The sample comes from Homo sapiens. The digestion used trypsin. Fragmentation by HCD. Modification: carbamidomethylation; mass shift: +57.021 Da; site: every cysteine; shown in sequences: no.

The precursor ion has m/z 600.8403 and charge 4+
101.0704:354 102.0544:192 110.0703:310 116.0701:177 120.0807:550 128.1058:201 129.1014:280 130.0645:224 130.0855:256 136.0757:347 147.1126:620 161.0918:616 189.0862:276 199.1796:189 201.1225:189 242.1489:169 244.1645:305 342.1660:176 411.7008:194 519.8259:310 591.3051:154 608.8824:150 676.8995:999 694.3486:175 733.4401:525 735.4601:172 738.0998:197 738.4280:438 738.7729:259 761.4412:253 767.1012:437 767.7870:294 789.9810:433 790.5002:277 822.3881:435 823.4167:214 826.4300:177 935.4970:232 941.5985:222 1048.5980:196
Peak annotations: 147.11 [y1]; 676.90 [y11(2+)]; 733.44 [y12(2+)]; 789.98 [y13(2+)]; 738.10 [y17(3+)]; 767.10 [y18(3+)]; 189.09 [b2]; 822.39 [b6]; 411.70 [b6(2+)]; 129.10 [y1-H2O]; 130.09 [y1-NH3]; 161.09 [a2]; 242.15 [int QL]; 101.07 [Q immonium]; 110.07 [H immonium]; 136.08 [Y immonium]; 738.43 [y17(3+) M+1]
Assignment: TSYRWQLLHRPQVGYIRVK
ID confidence: very likely, 90%
Alternatives: none found
Modified residues: none
Elemental formula: C111H174N34O26
Intensity explained: 57%
Bond coverage: 6 of 18